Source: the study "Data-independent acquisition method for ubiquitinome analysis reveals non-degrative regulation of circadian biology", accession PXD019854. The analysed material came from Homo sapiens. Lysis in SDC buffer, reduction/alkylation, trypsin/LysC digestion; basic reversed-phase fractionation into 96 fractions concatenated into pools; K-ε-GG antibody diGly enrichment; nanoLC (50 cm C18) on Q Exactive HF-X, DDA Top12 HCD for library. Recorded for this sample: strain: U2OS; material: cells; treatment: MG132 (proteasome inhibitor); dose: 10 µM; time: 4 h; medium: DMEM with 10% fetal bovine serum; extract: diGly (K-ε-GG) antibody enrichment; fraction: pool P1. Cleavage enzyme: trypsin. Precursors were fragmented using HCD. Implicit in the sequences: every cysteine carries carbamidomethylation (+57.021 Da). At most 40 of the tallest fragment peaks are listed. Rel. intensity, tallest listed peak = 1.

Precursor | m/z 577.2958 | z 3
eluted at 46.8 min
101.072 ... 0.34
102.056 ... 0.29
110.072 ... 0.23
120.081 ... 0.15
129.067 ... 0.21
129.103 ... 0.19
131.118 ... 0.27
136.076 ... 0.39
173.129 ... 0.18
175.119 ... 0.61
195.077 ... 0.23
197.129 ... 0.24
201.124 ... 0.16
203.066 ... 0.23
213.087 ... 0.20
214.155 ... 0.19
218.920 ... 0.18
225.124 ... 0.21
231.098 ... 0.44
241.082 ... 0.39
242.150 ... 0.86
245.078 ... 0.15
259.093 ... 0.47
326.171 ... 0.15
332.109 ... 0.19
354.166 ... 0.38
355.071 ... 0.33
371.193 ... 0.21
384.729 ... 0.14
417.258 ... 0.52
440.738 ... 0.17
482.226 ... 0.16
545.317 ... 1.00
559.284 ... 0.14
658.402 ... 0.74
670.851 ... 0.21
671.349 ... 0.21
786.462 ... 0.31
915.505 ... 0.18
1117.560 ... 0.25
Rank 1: EELQLSDEQLQK[GG]R, probability 0.99
Mods: a diglycine remnant of ubiquitin on K12
Precursor mass error: +0.8 ppm
Explained intensity: 73%
Bond coverage: 8 of 12
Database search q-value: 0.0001
Protein match: von Willebrand factor A domain-containing protein 8 (VWA8, A3KMH1)
Organism: Homo sapiens
Order not shown by the fragments: L3-L5, S6-D7
Ion assignments:
101.07 imm Q
102.06 a1
173.13 internal LS-CO
175.12 y1
201.12 internal LS
203.07 internal SD
214.16 internal LQ-CO
231.10 a2
241.08 b2-H2O
242.15 internal LQ
245.08 internal DE
259.09 b2
332.11 internal SDE
354.17 b3-H2O
371.19 internal ELQ
417.26 y2
482.23 b4-H2O
545.32 y3
559.28 y8(2+)
658.40 y4
670.85 y10-H2O(2+)
671.35 y10-NH3(2+)
786.46 y5
915.51 y6
1117.56 y8